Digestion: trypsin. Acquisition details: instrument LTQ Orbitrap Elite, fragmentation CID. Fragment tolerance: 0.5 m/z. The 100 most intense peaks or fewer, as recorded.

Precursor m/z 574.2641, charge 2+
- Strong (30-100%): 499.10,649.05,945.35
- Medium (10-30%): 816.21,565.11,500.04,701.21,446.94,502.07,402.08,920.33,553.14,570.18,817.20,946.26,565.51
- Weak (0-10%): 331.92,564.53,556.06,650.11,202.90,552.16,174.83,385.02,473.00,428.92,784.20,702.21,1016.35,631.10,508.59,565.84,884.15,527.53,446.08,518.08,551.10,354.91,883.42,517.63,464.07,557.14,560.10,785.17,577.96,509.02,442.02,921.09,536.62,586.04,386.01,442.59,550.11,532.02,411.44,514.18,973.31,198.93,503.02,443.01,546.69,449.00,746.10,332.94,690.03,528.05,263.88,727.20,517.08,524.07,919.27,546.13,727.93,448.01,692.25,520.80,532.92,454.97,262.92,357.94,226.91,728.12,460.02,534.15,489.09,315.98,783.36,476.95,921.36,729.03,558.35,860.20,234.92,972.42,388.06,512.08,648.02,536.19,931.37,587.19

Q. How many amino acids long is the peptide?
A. Residue count: 10.

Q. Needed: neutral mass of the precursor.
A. From (m/z − 1.00728) × 2 we get 1146.514 Da.

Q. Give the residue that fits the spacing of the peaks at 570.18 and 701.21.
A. A gap of 131.03 fits methionine (M), residue mass 131.04.

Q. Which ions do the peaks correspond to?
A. 499.10 (y4), 649.05 (b6), 945.35 (y8), 816.21 (y7), 565.11 (precursor-H2O^2), 500.04 (y4 isotope), 701.21 (y6), 446.94 (b4), 402.08 (y3), 553.14 (y5-NH3), 570.18 (y5), 817.20 (y7 isotope), 946.26 (y8 isotope), 331.92 (b3), 650.11 (b6 isotope), 202.90 (b2), 552.16 (y5-H2O), 174.83 (a2 or y1), 385.02 (y3-NH3), 473.00 (y8^2), 428.92 (b4-H2O), 702.21 (y6 isotope), 1016.35 (y9), 631.10 (b6-H2O), 560.10 (b5-H2O), 577.96 (b5), 973.31 (b9), 746.10 (b7), 448.01 (b4 isotope), 860.20 (b8)

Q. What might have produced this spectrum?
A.
1) MAEDMAPNLR (0.99)

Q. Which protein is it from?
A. Probable septum site-determining protein MinC (minC, A0A1S9GCX1, Rhizobium laguerreae), residues 211 to 220 (shared; other genes: 1).

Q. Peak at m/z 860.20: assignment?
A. m/z 860.20 corresponds to b8, i.e. the first 8 residues (MAEDMAPN), charge 1+.